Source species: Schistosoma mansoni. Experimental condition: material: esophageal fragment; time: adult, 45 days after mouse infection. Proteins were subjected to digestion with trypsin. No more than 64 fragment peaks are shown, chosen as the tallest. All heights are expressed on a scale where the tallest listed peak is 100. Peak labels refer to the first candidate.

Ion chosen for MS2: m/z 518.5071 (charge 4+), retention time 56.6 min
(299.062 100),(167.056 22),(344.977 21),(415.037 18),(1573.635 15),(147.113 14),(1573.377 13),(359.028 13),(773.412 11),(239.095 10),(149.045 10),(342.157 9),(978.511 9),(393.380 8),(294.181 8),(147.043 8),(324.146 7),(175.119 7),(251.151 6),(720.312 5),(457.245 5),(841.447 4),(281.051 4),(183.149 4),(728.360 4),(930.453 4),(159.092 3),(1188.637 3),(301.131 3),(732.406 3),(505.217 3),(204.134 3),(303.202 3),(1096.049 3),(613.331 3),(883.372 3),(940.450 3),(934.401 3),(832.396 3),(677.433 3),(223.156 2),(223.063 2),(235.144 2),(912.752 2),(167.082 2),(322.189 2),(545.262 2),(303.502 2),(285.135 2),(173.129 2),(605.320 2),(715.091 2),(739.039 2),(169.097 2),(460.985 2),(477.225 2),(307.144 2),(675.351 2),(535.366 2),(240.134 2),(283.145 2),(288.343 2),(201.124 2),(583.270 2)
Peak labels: 147.113 is y1 | 294.181 is y2 | 457.245 is y3 | 613.331 is y5 | 728.360 is y6 | 841.447 is y7 | 978.511 is y8 | 1188.637 is y10 | 505.217 is b4 | 883.372 is b7 | 477.225 is a4
Sequence: YGFHYSQPIHLDGVYFK (good)
Chemical formula: C101H135N23O25
Monoisotopic mass: 2069.9999 Da
Error: -0.3 ppm
Explained intensity: 13%
Cleavages seen: 9 of 16
From protein: Hepatopoietin-A (A0A3Q0KP79)
Protein positions: 1187-1203
Protein's organism: Schistosoma mansoni
Observed mass: 2069.999 Da
Order not fixed by the main ion series: Y1-H4, Y5-Q7, P8-I9, G13-V14